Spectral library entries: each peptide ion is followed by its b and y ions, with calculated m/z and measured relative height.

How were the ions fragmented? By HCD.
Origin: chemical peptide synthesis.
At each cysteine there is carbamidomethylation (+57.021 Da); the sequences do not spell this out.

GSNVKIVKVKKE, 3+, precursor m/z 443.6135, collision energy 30
145.061 48 b2
148.060 33 y1
252.163 12 y4++
259.104 22 b3
276.155 52 y2
316.211 17 y5++
358.172 24 b4
365.745 12 y6++
404.250 37 y3
422.287 15 y7++
463.295 5 b9++
486.267 6 b5
486.334 84 y8++
503.319 50 y4
535.868 65 y9++
591.390 20 b11++
592.890 100 y10++
599.351 44 b6
631.414 53 y5
636.406 7 y11++
698.420 20 b7
730.482 28 y6
843.566 27 y7
925.583 4 b9
971.661 11 y8

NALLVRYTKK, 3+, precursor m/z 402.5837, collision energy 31
147.113 26 y1
186.087 13 b2
275.208 4 y2
299.171 5 b3
348.214 6 y5++
376.255 1 y3
397.748 33 y6++
454.290 100 y7++
510.832 46 y8++
511.324 26 b5
539.319 3 y4
546.350 20 y9++
695.420 2 y5
794.488 7 y6
907.572 3 y7

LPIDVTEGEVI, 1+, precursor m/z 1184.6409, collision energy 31
211.144 35 b2
231.170 3 y2
324.228 11 b3
439.255 100 b4
538.324 64 b5
639.371 30 b6
647.325 4 y6
768.414 29 b7
825.435 23 b8
861.420 2 y8
954.478 62 b9
1053.546 31 b10
1071.557 3 y10

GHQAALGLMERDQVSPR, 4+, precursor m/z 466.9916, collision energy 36
175.119 14 y1
195.088 15 b2
272.172 8 y2
323.146 19 b3
359.204 16 y3
394.183 26 b4
429.233 10 y7++
458.272 6 y4
465.220 36 b5
493.754 25 y8++
559.275 100 y9++
564.283 2 b16+++
578.305 5 b6
586.331 16 y5
615.817 17 y10++
635.326 24 b7
644.327 71 y11++
700.869 9 y12++
701.358 14 y6
748.410 2 b8